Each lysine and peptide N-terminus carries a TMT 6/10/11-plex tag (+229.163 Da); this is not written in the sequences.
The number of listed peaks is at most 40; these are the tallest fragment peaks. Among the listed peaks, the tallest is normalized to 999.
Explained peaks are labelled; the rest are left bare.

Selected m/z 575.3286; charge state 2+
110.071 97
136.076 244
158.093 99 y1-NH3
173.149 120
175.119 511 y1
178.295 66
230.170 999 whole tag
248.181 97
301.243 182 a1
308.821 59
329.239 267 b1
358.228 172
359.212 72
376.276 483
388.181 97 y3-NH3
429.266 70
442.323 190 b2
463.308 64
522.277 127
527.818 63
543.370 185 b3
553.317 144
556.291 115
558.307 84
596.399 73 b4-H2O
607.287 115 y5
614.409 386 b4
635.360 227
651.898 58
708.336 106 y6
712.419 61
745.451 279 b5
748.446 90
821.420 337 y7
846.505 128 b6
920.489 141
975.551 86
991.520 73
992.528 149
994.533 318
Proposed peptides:
1. VLTAMTER (confidence 99%)
Mods: only the fixed ones | Formula: C46[13C]4H89N12[15N]O15S | Calculated mass: 1148.6426 Da | Error: +0.0 ppm | Matched intensity: 55% | Backbone bonds with an ion: 7 of 7 | Protein match: Protein diaphanous homolog 1 (DIAPH1, A0A8C0M2C3) | Position in protein: 279-286 | Organism: Canis lupus

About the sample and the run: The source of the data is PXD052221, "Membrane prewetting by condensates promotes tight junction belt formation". The material is from Canis lupus familiaris. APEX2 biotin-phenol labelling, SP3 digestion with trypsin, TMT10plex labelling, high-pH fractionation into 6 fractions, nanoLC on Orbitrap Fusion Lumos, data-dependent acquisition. Experimental condition: strain: MDCK-II. Protease: trypsin. MS used: Orbitrap Fusion Lumos.